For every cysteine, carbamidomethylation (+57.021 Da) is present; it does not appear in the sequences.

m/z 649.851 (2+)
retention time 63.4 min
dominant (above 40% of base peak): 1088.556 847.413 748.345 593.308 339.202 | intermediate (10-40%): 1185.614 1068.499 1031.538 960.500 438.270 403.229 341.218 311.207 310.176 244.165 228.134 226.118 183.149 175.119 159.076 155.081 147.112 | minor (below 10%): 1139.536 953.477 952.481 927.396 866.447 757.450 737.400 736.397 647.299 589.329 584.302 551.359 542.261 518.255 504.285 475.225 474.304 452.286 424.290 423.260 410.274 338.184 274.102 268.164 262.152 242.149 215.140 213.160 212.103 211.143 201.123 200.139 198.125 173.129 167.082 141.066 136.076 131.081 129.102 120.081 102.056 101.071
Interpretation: IPGALVTEDVER
Estimated probability: 0.99
Theoretical neutral mass: 1297.6878 Da; Intensity explained: 71%; Neutral mass: 1297.687 Da
Peaks accounted for: E immonium (102.056), internal PG (155.081), internal VT-CO (173.129), y1 (175.119), a2 (183.149), internal VT (201.123), b2 (211.143), internal LV (213.160), internal PGA (226.118), internal GAL (242.149), b3 (268.164), a4 (311.207), b4 (339.202), internal GALV (341.218), y3 (403.229), a5 (424.290), internal PGALV (438.270), b5 (452.286), y4 (518.255), b6 (551.359), y11-H2O++ (584.302), y11++ (593.308), y5 (647.299), y6 (748.345), y7 (847.413), y8 (960.500), y9 (1031.538), y10 (1088.556), y11 (1185.614)

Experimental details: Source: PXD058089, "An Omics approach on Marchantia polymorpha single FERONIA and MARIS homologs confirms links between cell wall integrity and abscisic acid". The sample derives from Marchantia polymorpha. Experimental condition: run type: fraction series; material: thallus with rhizoids; pooled conditions: Tak-1, Tak-2, Mpfer-1, Mpmri-1; extract: strong cation exchange fractionation; fraction: SCX fraction 5. Digestion: trypsin. Instrument and fragmentation method: Q Exactive Plus, HCD.